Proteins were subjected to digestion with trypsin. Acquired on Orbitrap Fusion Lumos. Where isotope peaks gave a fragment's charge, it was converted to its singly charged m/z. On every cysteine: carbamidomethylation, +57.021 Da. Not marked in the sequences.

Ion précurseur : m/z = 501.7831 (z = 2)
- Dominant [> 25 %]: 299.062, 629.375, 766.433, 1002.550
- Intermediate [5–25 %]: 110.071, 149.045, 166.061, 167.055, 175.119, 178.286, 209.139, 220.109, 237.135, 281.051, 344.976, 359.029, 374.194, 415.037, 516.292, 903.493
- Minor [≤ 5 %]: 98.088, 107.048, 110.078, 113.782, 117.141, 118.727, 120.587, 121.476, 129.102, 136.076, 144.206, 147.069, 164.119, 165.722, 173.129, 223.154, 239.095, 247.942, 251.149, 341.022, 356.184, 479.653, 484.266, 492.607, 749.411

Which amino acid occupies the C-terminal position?
Residue: arginine (R).

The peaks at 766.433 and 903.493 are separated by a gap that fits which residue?
Gap of 137.060 observed, consistent with residue mass 137.059 for histidine (H).

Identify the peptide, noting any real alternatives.
VHHIQVNR, 99%

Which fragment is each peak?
[(175.119, "y1 +R"), (516.292, "y4 +QVN"), (629.375, "y5 +I"), (766.433, "y6 +H"), (903.493, "y7 +H"), (237.135, "b2 +VH"), (374.194, "b3 +H"), (749.411, "y6-NH3"), (356.184, "b3-H2O"), (209.139, "a2"), (223.154, "internal HI-CO"), (251.149, "internal HI"), (110.071, "imm(H)")]

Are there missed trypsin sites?
Missed cleavages: none.

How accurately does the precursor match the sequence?
The m/z should be 501.7832 in theory, so the error is -0.2 ppm.